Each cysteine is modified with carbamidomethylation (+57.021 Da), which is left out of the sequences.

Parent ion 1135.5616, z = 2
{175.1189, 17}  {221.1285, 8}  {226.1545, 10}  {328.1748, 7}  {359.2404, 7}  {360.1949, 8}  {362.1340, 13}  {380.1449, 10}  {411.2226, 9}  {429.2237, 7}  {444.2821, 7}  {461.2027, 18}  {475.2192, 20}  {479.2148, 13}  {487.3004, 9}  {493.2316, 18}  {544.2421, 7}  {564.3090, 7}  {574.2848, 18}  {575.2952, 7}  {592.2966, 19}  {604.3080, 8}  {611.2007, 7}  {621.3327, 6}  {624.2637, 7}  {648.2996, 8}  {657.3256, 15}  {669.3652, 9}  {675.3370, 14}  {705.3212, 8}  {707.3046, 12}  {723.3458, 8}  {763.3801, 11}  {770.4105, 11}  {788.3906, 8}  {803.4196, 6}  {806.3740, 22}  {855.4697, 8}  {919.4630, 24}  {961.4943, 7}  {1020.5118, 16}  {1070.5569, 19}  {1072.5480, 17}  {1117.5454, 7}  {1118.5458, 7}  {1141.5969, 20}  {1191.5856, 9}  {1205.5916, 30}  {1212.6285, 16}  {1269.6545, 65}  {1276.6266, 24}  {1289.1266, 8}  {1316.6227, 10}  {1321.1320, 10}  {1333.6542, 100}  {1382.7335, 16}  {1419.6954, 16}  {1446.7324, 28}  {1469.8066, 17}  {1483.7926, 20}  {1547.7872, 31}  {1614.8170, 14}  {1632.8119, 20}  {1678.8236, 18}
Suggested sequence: VDYTLMTIGAANTGVM[Oxidation]EQALR, probability 99%
Elemental formula: C96H160N26O33S2
Precursor error: +0.2 ppm
Explained intensity: 68%
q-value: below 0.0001
Protein: ACT domain-containing protein (Esi_0019_0004, D8LH40)
Taxon: Ectocarpus siliculosus
Matched peaks:
{175.1189, 17}(y(1))  {221.1285, 8}(unassigned)  {226.1545, 10}(unassigned)  {328.1748, 7}(unassigned)  {359.2404, 7}(y(3))  {360.1949, 8}(unassigned)  {362.1340, 13}(internal DYT-H2O)  {380.1449, 10}(internal DYT)  {411.2226, 9}(unassigned)  {429.2237, 7}(unassigned)  {444.2821, 7}(unassigned)  {461.2027, 18}(b(4)-H2O)  {475.2192, 20}(unassigned)  {479.2148, 13}(b(4))  {487.3004, 9}(y(4))  {493.2316, 18}(internal DYTL)  {544.2421, 7}(unassigned)  {564.3090, 7}(unassigned)  {574.2848, 18}(b(5)-H2O)  {575.2952, 7}(unassigned)  {592.2966, 19}(b(5))  {604.3080, 8}(unassigned)  {611.2007, 7}(unassigned)  {621.3327, 6}(unassigned)  {624.2637, 7}(unassigned)  {648.2996, 8}(unassigned)  {657.3256, 15}(unassigned)  {669.3652, 9}(unassigned)  {675.3370, 14}(unassigned)  {705.3212, 8}(b(6)-H2O)  {707.3046, 12}(unassigned)  {723.3458, 8}(b(6))  {763.3801, 11}(y(6))  {770.4105, 11}(unassigned)  {788.3906, 8}(unassigned)  {803.4196, 6}(unassigned)  {806.3740, 22}(b(7)-H2O)  {855.4697, 8}(y(8)-CH4SO)  {919.4630, 24}(y(8))  {961.4943, 7}(unassigned)  {1020.5118, 16}(y(9))  {1070.5569, 19}(y(10)-CH4SO)  {1072.5480, 17}(unassigned)  {1117.5454, 7}(y(10)-NH3)  {1118.5458, 7}(b(11)-H2O)  {1141.5969, 20}(y(11)-CH4SO)  {1191.5856, 9}(unassigned)  {1205.5916, 30}(y(11))  {1212.6285, 16}(y(12)-CH4SO)  {1269.6545, 65}(y(13)-CH4SO)  {1276.6266, 24}(y(12))  {1289.1266, 8}(unassigned)  {1316.6227, 10}(y(13)-NH3)  {1321.1320, 10}(unassigned)  {1333.6542, 100}(y(13))  {1382.7335, 16}(y(14)-CH4SO)  {1419.6954, 16}(unassigned)  {1446.7324, 28}(y(14))  {1469.8066, 17}(unassigned)  {1483.7926, 20}(y(15)-CH4SO)  {1547.7872, 31}(y(15))  {1614.8170, 14}(y(16)-CH4SO)  {1632.8119, 20}(unassigned)  {1678.8236, 18}(y(16))

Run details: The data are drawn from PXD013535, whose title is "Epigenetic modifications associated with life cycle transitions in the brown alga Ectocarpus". The sample originates from Ectocarpus siliculosus. Peptides were generated by digestion with trypsin. Mass spectrometer Q Exactive HF-X, fragmentation HCD.